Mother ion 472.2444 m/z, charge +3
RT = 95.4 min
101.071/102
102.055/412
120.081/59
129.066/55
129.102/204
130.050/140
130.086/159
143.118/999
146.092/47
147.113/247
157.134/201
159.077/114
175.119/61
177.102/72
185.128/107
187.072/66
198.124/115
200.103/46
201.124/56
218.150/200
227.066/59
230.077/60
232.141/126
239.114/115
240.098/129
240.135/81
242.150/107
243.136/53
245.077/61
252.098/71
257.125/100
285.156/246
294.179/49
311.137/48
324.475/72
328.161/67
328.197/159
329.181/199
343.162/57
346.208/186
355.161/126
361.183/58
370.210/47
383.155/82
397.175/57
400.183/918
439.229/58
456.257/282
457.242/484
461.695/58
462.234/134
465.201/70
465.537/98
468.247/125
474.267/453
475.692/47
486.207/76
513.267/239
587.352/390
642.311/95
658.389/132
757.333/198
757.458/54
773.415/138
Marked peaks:
m/z 147.113: y1 +K
m/z 218.150: y2 +A
m/z 346.208: y3 +Q
m/z 474.267: y4 +Q
m/z 587.352: y5 +L
m/z 294.179: y5^2
m/z 658.389: y6 +A
m/z 773.415: y7 +D
m/z 285.156: b2 +[Carbamidomethyl]-LN
m/z 400.183: b3 +D
m/z 513.267: b4 +L
m/z 642.311: b5 +E
m/z 757.333: b6 +D
m/z 129.102: y1-18
m/z 130.086: y1-17
m/z 201.124: y2-17
m/z 328.197: y3-18
m/z 329.181: y3-17
m/z 456.257: y4-18
m/z 457.242: y4-17
m/z 383.155: b3-17
m/z 143.118: a1
m/z 157.134: internal AL-28
m/z 159.077: internal DA-28
m/z 185.128: internal AL
m/z 187.072: internal DA
m/z 200.103: internal QA
m/z 227.066: internal ED-18
m/z 230.077: internal ND
m/z 242.150: internal LQ
m/z 243.136: internal LE
m/z 245.077: internal ED
m/z 257.125: internal QQ
m/z 328.161: internal QQA
m/z 343.162: internal NDL
m/z 370.210: internal LQQ
m/z 101.071: imm. Q
m/z 102.055: imm. E
Sequences that fit: {"[Carbamidomethyl]-LNDLEDALQQAK": "75%", "other": "25%"}

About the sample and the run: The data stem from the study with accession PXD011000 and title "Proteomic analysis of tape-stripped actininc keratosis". Species: Homo sapiens. Conditions of this sample: material: skin stratum corneum (tape strip); clinical group: normal skin. Enzyme used for proteolysis: trypsin. Data were collected with HCD fragmentation on Q Exactive.